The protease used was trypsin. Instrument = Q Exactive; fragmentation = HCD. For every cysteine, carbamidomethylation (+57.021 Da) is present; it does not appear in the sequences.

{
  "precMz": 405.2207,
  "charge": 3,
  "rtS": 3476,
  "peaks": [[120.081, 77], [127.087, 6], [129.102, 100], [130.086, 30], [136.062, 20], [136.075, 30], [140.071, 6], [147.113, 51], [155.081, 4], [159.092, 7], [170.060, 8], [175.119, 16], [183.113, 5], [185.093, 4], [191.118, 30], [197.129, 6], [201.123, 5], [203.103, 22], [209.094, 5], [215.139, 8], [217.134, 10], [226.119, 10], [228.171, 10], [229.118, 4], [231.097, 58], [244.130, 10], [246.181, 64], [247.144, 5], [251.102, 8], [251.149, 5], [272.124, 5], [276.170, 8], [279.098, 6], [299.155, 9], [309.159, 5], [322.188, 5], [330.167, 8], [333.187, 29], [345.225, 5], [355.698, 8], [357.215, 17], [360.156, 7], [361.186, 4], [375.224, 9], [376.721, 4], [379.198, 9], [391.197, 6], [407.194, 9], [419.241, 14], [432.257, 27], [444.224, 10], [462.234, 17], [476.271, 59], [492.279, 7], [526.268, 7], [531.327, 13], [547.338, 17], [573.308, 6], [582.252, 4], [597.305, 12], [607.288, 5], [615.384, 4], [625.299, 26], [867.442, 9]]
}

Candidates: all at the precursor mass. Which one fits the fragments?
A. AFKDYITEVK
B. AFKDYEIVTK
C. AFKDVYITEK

Candidate A. Count of matched b and y ions: 7 for A, 4 for B and 3 for C.

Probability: 0.99
Peak labels: 147.113 y1, 246.181 y2, 375.224 y3, 476.271 y4, 867.442 y7, 462.234 b4, 625.299 b5, 129.102 y1-H2O, 130.086 y1-NH3, 228.171 y2-H2O, 357.215 y3-H2O, 444.224 b4-H2O, 607.288 b5-H2O, 191.118 a2, 597.305 a5, 197.129 internal IT-H2O, 201.123 internal EV-CO, 203.103 internal TE-CO, 215.139 internal IT, 229.118 internal EV, 231.097 internal TE, 244.130 internal KD, 251.102 internal DY-CO, 276.170 internal FK, 279.098 internal DY, 330.167 internal TEV, 391.197 internal FKD, 407.194 internal KDY, 120.081 imm(F), 136.075 imm(Y)